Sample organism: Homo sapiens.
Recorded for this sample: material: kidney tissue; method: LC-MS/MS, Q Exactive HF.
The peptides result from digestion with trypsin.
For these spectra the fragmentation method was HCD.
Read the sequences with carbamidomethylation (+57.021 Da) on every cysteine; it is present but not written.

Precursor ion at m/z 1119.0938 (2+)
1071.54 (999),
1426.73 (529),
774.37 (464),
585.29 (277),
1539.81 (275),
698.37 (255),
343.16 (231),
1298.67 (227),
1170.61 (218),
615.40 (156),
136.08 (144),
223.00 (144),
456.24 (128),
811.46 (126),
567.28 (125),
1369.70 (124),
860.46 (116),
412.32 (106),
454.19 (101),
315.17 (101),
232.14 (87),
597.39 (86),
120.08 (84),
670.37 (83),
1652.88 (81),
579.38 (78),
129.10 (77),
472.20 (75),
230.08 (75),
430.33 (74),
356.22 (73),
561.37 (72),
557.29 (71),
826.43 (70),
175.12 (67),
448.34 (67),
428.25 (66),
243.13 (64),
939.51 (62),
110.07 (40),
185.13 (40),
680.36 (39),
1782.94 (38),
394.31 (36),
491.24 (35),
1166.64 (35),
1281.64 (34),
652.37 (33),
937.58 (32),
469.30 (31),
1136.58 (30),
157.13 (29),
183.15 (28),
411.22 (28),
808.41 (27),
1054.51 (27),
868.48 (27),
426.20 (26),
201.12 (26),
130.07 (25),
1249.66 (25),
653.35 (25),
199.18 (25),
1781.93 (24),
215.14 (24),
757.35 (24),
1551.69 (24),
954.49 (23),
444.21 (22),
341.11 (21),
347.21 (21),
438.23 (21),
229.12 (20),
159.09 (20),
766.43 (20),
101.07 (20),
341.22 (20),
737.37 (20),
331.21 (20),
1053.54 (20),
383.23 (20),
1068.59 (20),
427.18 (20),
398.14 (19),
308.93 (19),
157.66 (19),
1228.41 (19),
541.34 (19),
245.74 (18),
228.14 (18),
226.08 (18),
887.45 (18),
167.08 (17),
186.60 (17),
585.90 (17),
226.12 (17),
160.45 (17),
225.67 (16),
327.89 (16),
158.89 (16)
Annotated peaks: 175.12 y1+, 232.14 y2+, 331.21 y3+, 491.24 y4+, 774.37 y6+, 887.45 y7+, 1071.54 y9+, 1170.61 y10+, 1298.67 y11+, 1369.70 y12+, 1426.73 y13+, 1539.81 y14+, 1652.88 y15+, 1781.93 y16+, 230.08 b3+, 343.16 b4+, 456.24 b5+, 585.29 b6+, 698.37 b7+, 811.46 b8+, 868.48 b9+, 939.51 b10+, 1166.64 b12+, 757.35 y6-NH3+, 1054.51 y9-NH3+, 1281.64 y11-NH3+, 438.23 b5-H2O+, 567.28 b6-H2O+, 680.36 b7-H2O+, 315.17 a4+, 428.25 a5+, 557.29 a6+, 670.37 a7+, 201.12 int SL, 215.14 int IE-CO, 228.14 int QV, 229.12 int DL, 243.13 int IE, 356.22 int LIE, 469.30 int LIEI, 101.07 Imm-Q, 159.09 Imm-W, 1782.94 y16+ M+1
Top candidate: GGDLIEILGAQVPSLPWCVGR, very strong, 99%
PTMs: only the fixed ones | Elemental formula: C100H161N27O29S | Theoretical neutral mass: 2236.1674 Da | Mass error: +2.5 ppm | Explained intensity: 69% | Cleavages seen: 16 of 20 | Protein: SH3 domain and tetratricopeptide repeat-containing protein 1 (SH3TC1, Q8TE82) | Location: 328-348 | Organism: Homo sapiens | Precursor neutral mass: 2236.173 Da | Stretches of unproven order: G1-D3, P13-S14, P16-W17